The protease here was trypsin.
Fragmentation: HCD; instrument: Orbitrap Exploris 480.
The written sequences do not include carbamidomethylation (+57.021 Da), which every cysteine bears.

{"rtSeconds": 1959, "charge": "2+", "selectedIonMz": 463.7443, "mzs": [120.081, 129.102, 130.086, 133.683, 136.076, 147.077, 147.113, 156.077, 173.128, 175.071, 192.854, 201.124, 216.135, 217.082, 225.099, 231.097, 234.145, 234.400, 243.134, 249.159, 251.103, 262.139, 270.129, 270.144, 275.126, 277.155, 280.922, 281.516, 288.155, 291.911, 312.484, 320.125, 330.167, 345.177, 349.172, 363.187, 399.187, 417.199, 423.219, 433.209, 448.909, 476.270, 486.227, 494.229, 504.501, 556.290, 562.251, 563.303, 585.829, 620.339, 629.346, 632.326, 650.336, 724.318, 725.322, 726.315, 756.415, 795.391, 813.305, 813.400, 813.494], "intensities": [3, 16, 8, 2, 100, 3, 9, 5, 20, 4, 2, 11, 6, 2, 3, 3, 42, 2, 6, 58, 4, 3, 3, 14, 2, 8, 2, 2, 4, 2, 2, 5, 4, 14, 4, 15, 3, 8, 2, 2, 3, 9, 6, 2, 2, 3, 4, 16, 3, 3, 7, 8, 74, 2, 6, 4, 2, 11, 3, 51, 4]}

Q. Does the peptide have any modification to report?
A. None.

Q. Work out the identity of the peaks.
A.
129.102  y1-H2O+
130.086  y1-NH3+
136.076  Y immonium
147.077  int SS-CO
147.113  y1+
173.128  int SL-CO
175.071  int SS
201.124  int SL
216.135  y2-H2O+
217.082  int ES
234.145  y2+
243.134  int LE
249.159  a2+
251.103  int YS
270.144  int SSL-H2O
277.155  b2+
288.155  int SSL
330.167  int SLE
345.177  y3-H2O+
363.187  y3+
417.199  int SSLE
433.209  b4-H2O+
476.270  y4+
563.303  y5+
632.326  y6-H2O+
650.336  y6+
795.391  y7-H2O+
813.400  y7+

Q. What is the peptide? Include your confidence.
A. IYSSLESK
Match confidence: almost certain
Not ruled out: none in contention

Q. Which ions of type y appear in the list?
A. y1, y2, y3, y4, y5, y6 and y7.